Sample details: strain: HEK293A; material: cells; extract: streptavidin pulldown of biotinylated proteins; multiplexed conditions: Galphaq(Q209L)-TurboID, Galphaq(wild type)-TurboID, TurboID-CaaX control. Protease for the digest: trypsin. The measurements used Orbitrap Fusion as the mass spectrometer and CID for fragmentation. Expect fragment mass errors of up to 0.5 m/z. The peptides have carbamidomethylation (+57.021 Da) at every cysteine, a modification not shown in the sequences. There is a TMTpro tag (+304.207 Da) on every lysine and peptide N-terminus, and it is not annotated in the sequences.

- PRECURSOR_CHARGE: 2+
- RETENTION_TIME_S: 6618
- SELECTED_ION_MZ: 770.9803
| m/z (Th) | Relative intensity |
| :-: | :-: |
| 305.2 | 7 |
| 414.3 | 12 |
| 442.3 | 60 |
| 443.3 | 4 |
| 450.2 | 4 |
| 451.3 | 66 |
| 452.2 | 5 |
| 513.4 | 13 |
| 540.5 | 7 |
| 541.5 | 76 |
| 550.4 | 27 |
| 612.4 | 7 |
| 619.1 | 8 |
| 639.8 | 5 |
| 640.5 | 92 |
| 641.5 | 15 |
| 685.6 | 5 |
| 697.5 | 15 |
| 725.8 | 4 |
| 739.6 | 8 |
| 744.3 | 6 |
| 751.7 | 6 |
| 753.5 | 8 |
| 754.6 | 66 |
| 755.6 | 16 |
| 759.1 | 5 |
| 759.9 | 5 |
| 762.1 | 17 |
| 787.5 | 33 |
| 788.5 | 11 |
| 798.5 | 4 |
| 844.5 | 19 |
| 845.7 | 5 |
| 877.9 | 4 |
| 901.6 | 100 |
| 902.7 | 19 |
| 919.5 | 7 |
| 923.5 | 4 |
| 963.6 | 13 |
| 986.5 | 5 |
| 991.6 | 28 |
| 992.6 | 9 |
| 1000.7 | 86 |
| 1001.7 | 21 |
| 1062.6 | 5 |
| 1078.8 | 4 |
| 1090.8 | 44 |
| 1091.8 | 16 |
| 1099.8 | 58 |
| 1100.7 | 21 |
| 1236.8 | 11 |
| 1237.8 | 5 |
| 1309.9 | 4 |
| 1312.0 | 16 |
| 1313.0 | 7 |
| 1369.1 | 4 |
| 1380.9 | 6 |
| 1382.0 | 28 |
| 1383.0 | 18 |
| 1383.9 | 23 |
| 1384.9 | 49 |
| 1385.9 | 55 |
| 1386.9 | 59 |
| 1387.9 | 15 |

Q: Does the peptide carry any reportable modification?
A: None to report.

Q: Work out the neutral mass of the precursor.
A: In daltons, 1539.946, from (m/z − 1.00728) × 2.

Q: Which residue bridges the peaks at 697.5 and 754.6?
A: The gap comes to 57.1. The residue that fits is glycine (G), residue mass 57.0.

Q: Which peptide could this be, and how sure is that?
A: HVVFGFVK (very strong, 99%)

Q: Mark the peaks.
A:
414.3 → a1
442.3 → b1
443.3 → b1 M+1
451.3 → y1 or y5 2+
513.4 → a2
541.5 → b2
550.4 → y2
612.4 → a3
640.5 → b3
641.5 → b3 M+1
697.5 → y3
754.6 → y4
755.6 → y4 M+1
762.1 → precursor-H2O 2+
787.5 → b4
788.5 → b4 M+1
844.5 → b5
901.6 → y5
902.7 → y5 M+1
963.6 → a6
991.6 → b6
992.6 → b6 M+1
1000.7 → y6
1001.7 → y6 M+1
1062.6 → a7
1090.8 → b7
1091.8 → b7 M+1
1099.8 → y7
1100.7 → y7 M+1

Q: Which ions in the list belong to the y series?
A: y2, y3, y4, y5, y6 and y7.

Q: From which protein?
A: E3 SUMO-protein ligase RanBP2 (RANBP2, P49792), residues 3186 to 3193.

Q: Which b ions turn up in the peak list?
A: b1, b2, b3, b4, b5, b6 and b7.

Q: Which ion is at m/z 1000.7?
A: It is y6 at m/z 1000.7: the last 6 residues (VFGFVK), charge 1+.